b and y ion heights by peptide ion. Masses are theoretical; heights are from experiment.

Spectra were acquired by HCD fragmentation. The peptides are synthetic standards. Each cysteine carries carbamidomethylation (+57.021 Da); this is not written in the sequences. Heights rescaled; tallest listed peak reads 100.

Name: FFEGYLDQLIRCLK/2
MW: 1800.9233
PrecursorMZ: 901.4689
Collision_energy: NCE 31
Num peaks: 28
147.113 30 y1+
260.197 15 y2+
295.144 100 b2+
420.228 25 y3+
424.187 25 b3+
465.781 10 y7++
481.208 25 b4+
576.329 80 y4+
579.837 10 y9++
644.271 15 b5+
661.368 10 y10++
689.413 45 y5+
689.879 60 y11++
691.859 5 b11++
754.401 70 y12++
757.356 5 b6+
802.497 35 y6+
827.935 40 y13++
872.383 15 b7+
930.555 100 y7+
1000.441 5 b8+
1045.582 95 y8+
1113.525 10 b9+
1158.666 90 y9+
1321.730 25 y10+
1378.751 65 y11+
1382.710 10 b11+
1507.794 40 y12+

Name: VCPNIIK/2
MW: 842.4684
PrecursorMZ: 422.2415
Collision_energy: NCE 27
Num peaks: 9
147.113 4 y1+
260.106 27 b2+
260.197 3 y2+
292.692 2 y5++
372.707 10 y6++
373.281 3 y3+
487.324 3 y4+
584.377 100 y5+
744.407 14 y6+

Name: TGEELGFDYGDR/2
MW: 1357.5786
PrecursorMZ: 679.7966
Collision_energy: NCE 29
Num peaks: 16
159.076 18 b2+
175.119 7 y1+
288.119 20 b3+
347.167 6 y3+
417.162 20 b4+
471.719 2 y8++
510.231 24 y4+
530.246 6 b5+
587.267 1 b6+
625.258 17 y5+
772.326 17 y6+
829.348 100 y7+
942.432 39 y8+
1071.474 21 y9+
1200.517 3 y10+
1257.538 3 y11+

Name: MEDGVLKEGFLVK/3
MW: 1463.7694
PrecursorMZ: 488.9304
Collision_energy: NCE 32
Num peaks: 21
147.113 66 y1+
246.181 39 y2+
261.090 30 b2+
359.265 10 y3+
376.117 4 b3+
410.750 12 y7++
433.139 5 b4+
467.292 21 y8++
506.334 4 y4+
516.826 6 y9++
532.207 3 b5+
545.337 45 y10++
563.355 29 y5+
602.850 73 y11++
645.291 3 b6+
667.372 100 y12++
692.398 59 y6+
820.493 51 y7+
933.577 47 y8+
1089.667 2 y10+
1106.519 4 b10+

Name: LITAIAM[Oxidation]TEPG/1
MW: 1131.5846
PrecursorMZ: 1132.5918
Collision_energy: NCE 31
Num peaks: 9
173.092 20 y2+
227.175 12 b2+
328.223 13 b3+
399.260 100 b4+
512.344 36 b5+
583.381 26 b6+
730.417 12 b7+
734.339 11 y7+
831.464 15 b8+